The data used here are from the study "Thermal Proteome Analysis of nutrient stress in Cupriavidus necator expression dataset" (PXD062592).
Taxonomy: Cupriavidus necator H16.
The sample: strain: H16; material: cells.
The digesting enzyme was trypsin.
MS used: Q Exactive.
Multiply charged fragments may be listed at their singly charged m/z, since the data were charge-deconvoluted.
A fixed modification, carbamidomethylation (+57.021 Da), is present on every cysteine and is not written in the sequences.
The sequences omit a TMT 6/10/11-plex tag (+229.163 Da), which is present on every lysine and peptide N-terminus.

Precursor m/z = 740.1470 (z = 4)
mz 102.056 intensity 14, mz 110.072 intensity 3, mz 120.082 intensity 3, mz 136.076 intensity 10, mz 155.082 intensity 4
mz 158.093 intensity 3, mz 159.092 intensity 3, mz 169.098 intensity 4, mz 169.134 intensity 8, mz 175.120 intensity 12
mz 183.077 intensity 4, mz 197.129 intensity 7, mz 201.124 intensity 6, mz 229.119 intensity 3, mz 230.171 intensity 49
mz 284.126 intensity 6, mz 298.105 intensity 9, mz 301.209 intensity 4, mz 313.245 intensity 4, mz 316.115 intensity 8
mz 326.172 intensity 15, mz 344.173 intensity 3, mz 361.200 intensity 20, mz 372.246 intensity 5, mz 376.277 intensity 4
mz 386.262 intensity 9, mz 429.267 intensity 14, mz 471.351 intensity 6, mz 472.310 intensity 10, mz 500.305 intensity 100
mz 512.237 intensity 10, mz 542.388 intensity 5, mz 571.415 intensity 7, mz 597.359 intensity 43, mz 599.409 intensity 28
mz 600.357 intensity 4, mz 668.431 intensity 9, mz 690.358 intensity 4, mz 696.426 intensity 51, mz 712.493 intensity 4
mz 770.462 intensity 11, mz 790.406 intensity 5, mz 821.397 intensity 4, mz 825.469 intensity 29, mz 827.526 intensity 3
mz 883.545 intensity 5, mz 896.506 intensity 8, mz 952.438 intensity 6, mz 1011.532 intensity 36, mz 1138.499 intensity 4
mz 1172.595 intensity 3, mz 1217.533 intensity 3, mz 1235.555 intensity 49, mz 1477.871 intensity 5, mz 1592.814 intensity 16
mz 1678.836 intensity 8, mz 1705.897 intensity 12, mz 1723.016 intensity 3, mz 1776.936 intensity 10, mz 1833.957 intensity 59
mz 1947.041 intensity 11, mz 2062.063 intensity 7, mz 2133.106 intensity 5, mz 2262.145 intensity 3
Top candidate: AAGAPVEADIGALKPGEMMTVEWR (confidence 0.99)
Modified residues: only the fixed ones
Elemental formula: C125[13C]8H215N31[15N]2O38S2
Calculated monoisotopic mass: 2956.5556 Da
Precursor error: +1.1 ppm
Precursor neutral mass: 2956.559 Da
Order not fixed by the main ion series: G16-E17, T20-E22
What each peak is: 102.056 imm(E), 155.082 int PG, 158.093 y1-NH3, 159.092 imm(W), 169.098 int AP, 169.134 int PV-CO, 175.120 y1, 197.129 int PV, 201.124 int TV, 229.119 int VE, 230.171 intact tag, 284.126 int PGE, 298.105 int EAD-H2O, 301.209 b1, 316.115 int EAD, 326.172 int PVE, 344.173 y2-NH3, 361.200 y2, 372.246 b2, 429.267 b3, 471.351 int LK, 472.310 a4, 500.305 b4, 512.237 int PVEAD, 542.388 int ALK, 597.359 b5, 599.409 int GALK, 668.431 a6, 690.358 y5, 696.426 b6, 821.397 y6, 825.469 b7, 896.506 b8, 952.438 y7, 1011.532 b9, 1138.499 y9, 1172.595 y19-NH3++, 1235.555 y10, 1592.814 y11, 1705.897 y12, 1723.016 b14, 1776.936 y13, 1833.957 y14, 1947.041 y15, 2062.063 y16, 2133.106 y17, 2262.145 y18